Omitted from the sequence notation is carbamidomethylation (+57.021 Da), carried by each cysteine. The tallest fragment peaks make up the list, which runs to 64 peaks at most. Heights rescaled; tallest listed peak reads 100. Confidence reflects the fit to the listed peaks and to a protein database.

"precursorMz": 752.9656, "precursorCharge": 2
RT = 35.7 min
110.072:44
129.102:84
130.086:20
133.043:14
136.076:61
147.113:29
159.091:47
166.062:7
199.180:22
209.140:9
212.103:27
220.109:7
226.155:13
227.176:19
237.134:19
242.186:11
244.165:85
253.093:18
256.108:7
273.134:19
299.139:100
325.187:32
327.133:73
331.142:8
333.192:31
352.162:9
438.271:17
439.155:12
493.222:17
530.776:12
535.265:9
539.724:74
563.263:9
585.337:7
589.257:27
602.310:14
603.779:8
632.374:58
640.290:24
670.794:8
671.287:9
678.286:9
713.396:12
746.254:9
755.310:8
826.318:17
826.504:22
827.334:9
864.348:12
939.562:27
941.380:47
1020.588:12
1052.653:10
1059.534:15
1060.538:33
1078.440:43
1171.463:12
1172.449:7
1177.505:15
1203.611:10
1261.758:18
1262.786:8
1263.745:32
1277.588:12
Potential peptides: {"KLPNIILQNQVPK": 0.99}
Mods: none
Monoisotopic mass: 1503.9137 Da
Mass error: +2.0 ppm
Bond coverage: 7 of 12
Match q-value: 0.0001
Source protein: Titin (PSYICH_LOCUS13344, A0A9P0D1M7)
Protein positions: 3884-3896
Protein's organism: Psylliodes chrysocephalus
Fragment matches:
y1+	147.113
y2+	244.165
y5+	585.337
y6+	713.396
y8+	939.562
y9+	1052.653
y11+	1263.745
y11++	632.374
b2+	242.186
b11+	1261.758
y1-H2O+	129.102
y1-NH3+	130.086
y2-H2O+	226.155
int LPN	325.187
int LPNI	438.271

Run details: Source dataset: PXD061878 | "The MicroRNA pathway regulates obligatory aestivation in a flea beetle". Species: Psylliodes chrysocephalus. Sample details: material: whole body, adult females (pool of 4). Digestion: trypsin. The fragmentation method was HCD, and the measurements were made on Q Exactive.